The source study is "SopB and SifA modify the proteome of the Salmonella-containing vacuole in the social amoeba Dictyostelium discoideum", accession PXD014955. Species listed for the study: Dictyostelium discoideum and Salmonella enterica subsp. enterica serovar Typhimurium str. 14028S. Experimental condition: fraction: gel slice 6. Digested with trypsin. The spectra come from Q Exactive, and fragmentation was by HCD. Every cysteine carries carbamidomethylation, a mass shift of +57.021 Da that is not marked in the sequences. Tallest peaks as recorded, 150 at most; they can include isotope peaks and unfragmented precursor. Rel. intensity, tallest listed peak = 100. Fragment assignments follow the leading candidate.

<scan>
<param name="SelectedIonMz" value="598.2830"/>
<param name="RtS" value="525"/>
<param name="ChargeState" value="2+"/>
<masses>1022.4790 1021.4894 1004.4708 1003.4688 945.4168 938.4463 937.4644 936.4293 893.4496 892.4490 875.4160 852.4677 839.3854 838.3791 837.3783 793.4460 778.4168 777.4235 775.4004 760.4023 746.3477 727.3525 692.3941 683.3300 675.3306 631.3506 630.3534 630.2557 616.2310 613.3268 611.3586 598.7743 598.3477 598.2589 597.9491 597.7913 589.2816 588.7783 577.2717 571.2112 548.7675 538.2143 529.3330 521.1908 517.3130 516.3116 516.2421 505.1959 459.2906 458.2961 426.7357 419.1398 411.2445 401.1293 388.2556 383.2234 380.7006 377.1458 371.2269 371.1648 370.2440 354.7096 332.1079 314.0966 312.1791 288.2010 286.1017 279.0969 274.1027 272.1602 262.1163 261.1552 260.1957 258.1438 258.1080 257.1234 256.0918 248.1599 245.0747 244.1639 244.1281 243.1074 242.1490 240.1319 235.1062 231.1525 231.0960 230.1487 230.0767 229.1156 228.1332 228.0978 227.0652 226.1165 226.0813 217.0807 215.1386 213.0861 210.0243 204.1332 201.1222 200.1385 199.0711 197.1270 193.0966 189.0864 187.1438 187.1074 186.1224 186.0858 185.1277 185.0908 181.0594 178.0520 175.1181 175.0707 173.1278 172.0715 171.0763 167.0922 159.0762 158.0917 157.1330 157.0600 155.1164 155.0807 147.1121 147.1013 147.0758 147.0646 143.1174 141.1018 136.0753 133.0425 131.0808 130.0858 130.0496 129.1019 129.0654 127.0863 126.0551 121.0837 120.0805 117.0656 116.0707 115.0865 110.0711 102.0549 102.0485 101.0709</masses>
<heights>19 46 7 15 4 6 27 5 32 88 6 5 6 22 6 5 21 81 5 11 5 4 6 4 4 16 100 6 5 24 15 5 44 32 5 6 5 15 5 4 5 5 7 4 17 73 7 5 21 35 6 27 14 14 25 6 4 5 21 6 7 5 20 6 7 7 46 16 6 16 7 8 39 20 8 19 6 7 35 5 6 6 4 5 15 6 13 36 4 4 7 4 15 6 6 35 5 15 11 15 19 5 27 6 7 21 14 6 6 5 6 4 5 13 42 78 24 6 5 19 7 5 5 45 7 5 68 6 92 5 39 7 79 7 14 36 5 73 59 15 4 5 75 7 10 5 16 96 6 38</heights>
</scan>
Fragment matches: Q immonium 101.0709, E immonium 102.0549, F immonium 120.0805, F immonium 13C 121.0837, internal GA 129.0654, y1-H2O 129.1019, y1-NH3 130.0858, a2 147.0758, y1 147.1121, b2-H2O 157.0600, internal NG 172.0715, b2 175.0707, internal SE-CO 189.0864, internal SE-H2O 199.0711, internal SE 217.0807, internal ED-H2O 227.0652, internal QL 242.1490, internal NGA 243.1074, internal ED 245.0747, internal GAQ 257.1234, y2 260.1957, internal FN 262.1163, b3-H2O 286.1017, internal SED-H2O 314.0966, internal SED 332.1079, y3-H2O 370.2440, internal NGAQ 371.1648, y3-NH3 371.2269, internal DFN 377.1458, y7-NH3 2+ 380.7006, y3 388.2556, b4-H2O 401.1293, b4 419.1398, y4 459.2906, y5 516.3116, y5 13C 517.3130, y6-NH3 613.3268, y6 630.3534, y7-NH3 760.4023, y7 777.4235, y8-NH3 875.4160, y8 892.4490, y8 13C 893.4496, y9 1021.4894
Leading candidate: SSEDFNGAQLK (prob. 99%)
Mods: none
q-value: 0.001
Protein match: 26S proteasome regulatory subunit 6A homolog (psmC3, Q54PN7)
Protein positions: 369-379
Taxon: Dictyostelium discoideum
Observed mass: 1194.551 Da